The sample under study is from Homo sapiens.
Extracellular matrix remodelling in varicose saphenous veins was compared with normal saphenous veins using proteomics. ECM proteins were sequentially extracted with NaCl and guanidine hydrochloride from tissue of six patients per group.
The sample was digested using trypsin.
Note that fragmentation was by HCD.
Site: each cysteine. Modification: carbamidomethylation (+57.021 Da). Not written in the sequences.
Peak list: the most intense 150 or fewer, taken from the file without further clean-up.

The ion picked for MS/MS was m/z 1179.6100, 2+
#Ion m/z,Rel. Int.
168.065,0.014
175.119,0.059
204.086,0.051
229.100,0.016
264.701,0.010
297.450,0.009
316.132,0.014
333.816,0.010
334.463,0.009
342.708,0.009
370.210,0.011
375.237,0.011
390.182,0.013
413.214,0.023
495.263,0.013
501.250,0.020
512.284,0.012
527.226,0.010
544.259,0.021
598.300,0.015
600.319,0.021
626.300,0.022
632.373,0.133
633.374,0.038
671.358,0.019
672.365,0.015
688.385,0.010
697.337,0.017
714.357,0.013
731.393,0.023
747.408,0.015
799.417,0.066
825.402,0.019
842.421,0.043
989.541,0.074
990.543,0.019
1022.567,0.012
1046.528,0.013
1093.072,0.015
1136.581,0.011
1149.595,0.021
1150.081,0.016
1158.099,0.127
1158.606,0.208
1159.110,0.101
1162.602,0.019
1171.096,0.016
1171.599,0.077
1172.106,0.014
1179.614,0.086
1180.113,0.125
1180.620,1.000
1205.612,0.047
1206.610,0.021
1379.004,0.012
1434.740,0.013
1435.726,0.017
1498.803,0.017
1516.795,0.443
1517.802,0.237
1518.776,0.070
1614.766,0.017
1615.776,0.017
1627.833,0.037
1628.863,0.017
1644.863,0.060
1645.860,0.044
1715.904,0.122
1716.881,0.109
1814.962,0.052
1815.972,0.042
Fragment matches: y1 +R 175.119, y3 +TV 375.237, y6 +GTV 632.373, y7 +D 747.408, y9 +NK 989.541, y11 +TD 1205.612, y14 +PTI 1516.795, y15 +Q 1644.863, y16 +A 1715.904, y17 +V 1814.962, b5 544.259, b7 +VA 714.357, b8 +Q 842.421, y14-H2O 1498.803, y15-NH3 1627.833, b5-NH3 527.226, b6-NH3 626.300, b7-NH3 697.337, b8-NH3 825.402, b11-NH3 1136.581, precursor-NH3++ 1171.096, precursor++ 1179.614, int. PSGK 370.210, y6 M+1 633.374, y9 M+1 990.543, precursor++ M+1 1180.113, y11 M+1 1206.610, y14 M+1 1517.802, y15 M+1 1645.860, y17 M+1 1815.972
Sequence: (+43.01)-MPSGKVAQPTITDNKDGTVTVR
Certainty: 65%
Close rivals: MPSGK(+43.01)VAQPTITDNKDGTVTVR [20%]
Too few site-determining ions to place the modification firmly.
From protein: Filamin-A (FLNA, P21333)
Location: 1810-1831
Neutral mass: 2357.205 Da